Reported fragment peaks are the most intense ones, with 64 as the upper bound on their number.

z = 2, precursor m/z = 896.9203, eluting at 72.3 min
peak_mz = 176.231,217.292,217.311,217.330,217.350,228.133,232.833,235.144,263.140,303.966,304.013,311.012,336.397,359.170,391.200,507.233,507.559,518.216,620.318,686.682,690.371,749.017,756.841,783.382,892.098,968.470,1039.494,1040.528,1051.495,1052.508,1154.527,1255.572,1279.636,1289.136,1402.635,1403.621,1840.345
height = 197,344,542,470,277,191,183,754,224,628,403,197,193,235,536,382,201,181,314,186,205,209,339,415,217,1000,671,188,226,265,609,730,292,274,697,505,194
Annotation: 507.233: y_4, 620.318: y_5 +L, 783.382: y_6 +Y, 968.470: y_8 +GQ, 1039.494: y_9 +A, 1154.527: y_10 +D, 1255.572: y_11 +T, 1402.635: y_12 +F, 263.140: b_2 +YV, 391.200: b_3 +Q, 756.841: y_13-H2O++, 235.144: a_2, 228.133: VQ internal
Peptide candidates:
#1 YVQFTDAGQYLC[Carbamidomethyl]TAR (confidence 0.99)
Modifications: carbamidomethylation on C12
Precursor mass error: +0.6 ppm
Intensity explained: 50%
Protein: Neural cell adhesion molecule 1a isoform X1 (ncam1a, A0AB32TEP5)
Protein positions: 378-392
Residues whose order the peaks leave open: Y1-V2, G8-Q9, C12-R15

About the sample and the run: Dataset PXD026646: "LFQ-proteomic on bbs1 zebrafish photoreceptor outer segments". Taxon: Danio rerio. Experimental condition: material: photoreceptor outer segments (retina); genotype: bbs1 knockout; time: adult, 5 months; extract: sucrose gradient enriched outer segments. Digest: trypsin. MS instrument: Q Exactive HF | fragmentation: HCD.